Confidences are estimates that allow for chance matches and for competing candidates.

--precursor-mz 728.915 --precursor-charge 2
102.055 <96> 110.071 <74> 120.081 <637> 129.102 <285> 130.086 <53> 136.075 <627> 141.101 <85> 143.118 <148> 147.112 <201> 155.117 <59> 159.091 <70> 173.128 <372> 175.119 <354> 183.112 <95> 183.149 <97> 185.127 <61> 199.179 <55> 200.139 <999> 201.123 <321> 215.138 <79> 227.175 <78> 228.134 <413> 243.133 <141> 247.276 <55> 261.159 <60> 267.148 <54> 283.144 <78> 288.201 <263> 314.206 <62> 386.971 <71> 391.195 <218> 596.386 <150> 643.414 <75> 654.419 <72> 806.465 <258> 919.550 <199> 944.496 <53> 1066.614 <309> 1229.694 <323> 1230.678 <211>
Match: NLYFLYLIELR - 0.99
Molecular formula: C72H109N15O17 | Share of listed intensity explained: 66% | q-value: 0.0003 | Measured neutral mass: 1455.815 Da
Fragment assignments:
m/z 102.055: imm(E)
m/z 120.081: imm(F)
m/z 136.075: imm(Y)
m/z 175.119: y1
m/z 199.179: internal LI-CO
m/z 200.139: a2
m/z 215.138: internal IE-CO
m/z 227.175: internal LI
m/z 228.134: b2
m/z 243.133: internal IE
m/z 261.159: internal FL
m/z 288.201: y2
m/z 391.195: b3
m/z 643.414: y5
m/z 806.465: y6
m/z 919.550: y7
m/z 1066.614: y8
m/z 1229.694: y9

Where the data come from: The sample was prepared from Homo sapiens. Sample details: strain: HBLAK; material: cultured cells; genotype: empty vector control; health: benign urothelial; medium: CnT-Prime epithelial culture medium. Proteolysis was carried out with trypsin. Instrument: Q Exactive (fragmentation by HCD).